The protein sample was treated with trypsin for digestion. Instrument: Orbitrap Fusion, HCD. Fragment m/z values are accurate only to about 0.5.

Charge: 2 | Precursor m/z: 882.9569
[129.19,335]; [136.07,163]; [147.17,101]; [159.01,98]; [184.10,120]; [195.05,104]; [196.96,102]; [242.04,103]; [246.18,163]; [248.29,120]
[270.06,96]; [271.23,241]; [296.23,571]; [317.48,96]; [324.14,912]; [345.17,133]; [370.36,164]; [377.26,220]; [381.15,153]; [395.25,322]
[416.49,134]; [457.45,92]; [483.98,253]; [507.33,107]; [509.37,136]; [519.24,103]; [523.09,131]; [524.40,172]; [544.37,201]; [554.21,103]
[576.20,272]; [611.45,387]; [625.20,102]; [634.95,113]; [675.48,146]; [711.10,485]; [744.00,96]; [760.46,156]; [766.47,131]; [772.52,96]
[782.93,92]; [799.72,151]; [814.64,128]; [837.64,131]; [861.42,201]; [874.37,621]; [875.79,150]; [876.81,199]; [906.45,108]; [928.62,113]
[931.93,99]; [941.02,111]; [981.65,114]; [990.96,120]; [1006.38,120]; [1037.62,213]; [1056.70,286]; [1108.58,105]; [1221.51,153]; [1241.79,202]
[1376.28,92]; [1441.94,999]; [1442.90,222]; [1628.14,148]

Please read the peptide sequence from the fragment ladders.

Charge 2+ and m/z 882.9569 put the neutral mass of the precursor at 1763.899 Da.

With water plus a proton (19.018) as the starting point, the y ladder from the C-terminus reads:
y1 147.17: +128.15 = K/Q
y2 246.18: +99.01 = V
y3 345.17: +98.99 = V
y4 416.49: +71.32 = A
y5 544.37: +127.88 = K/Q
y? 799.72: +255.35 = a gap that could be R + V
y? 928.62: +128.90 = E
y? 1056.70: +128.08 = a gap that could be K/Q, or A + G
y? 1241.79: +185.09 = a gap that could be A + N, or G + K/Q
y? 1441.94: +200.15 = a gap that could be A + E, or L/I + S, or T + V
y? 1628.14: +186.20 = W
MH+ exceeds the last y ion by 136.77, corresponding to H

b series (read from the N-terminus; start 1.007, a proton):
b2 324.14: +323.13 = a gap that could be C(+57.02) + Y, or H + W
b3 395.25: +71.11 = A
b4 524.40: +129.15 = E
b? 766.47: +242.07 = a gap that could be E + L/I, or K/Q + N
b? 1037.62: +271.15 = a gap that could be D + R
b? 1221.51: +183.89 = a gap that could be A + L/I, or P + S

b 766.47 plus y 1056.70 differs from the neutral mass plus two protons by 57.26 = G
b 766.47 plus y 928.62 differs from the neutral mass plus two protons by 70.82 = A
b 1037.62 plus y 799.72 differs from the neutral mass plus two protons by 71.43 = A

Putting the steps together: HWAE[185.09 Da]GAEA[183.89 Da](K/Q)AVV(K/Q). This is not a full sequence.

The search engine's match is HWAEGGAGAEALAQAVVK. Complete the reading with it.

GGA accounts for the 185.09 gap (calc. 185.080).
LA accounts for the 183.89 gap (calc. 184.121).
The whole peptide comes to 1763.895 Da, against 1763.899 measured.

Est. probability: 99%
Annotated peaks:
  129.19 y1-H2O
  147.17 y1
  159.01 immonium W
  246.18 y2
  296.23 a2
  324.14 b2
  345.17 y3
  377.26 b3-H2O
  395.25 b3
  416.49 y4
  483.98 b10++
  524.40 b4
  544.37 y5
  611.45 b13++
  675.48 b14++
  711.10 b15++
  760.46 b16++
  766.47 b8
  799.72 y8
  814.64 y17++
  874.37 precursor-H2O++
  928.62 y9
  981.65 y10-H2O
  1037.62 b11
  1056.70 y11
  1221.51 b13
  1241.79 y14
  1441.94 y16
  1442.90 y16 iso1
  1628.14 y17